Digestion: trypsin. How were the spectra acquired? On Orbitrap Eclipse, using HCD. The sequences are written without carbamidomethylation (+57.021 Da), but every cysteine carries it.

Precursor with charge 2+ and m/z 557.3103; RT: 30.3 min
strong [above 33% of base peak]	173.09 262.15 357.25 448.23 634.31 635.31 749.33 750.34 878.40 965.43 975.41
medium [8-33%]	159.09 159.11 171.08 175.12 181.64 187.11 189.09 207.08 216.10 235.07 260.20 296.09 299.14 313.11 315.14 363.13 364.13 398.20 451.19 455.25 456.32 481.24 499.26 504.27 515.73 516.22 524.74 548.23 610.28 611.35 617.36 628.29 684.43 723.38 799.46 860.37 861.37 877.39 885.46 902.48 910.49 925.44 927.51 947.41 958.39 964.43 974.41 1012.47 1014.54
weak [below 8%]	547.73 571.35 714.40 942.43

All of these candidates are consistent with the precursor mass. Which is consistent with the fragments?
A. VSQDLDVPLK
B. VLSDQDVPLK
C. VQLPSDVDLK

VSQDLDVPLK, labeled A. Count the b and y ions that match: 9 for A, 5 for B and 2 for C.

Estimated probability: 99%
Annotation: a2 at 159.11 | b2 at 187.11 | y2 at 260.20 | y3 at 357.25 | y8-H2O²⁺ at 455.25 | y4 at 456.32 | y5 at 571.35 | y6 at 684.43 | y7 at 799.46 | y8-NH3 at 910.49 | y8 at 927.51 | y9 at 1014.54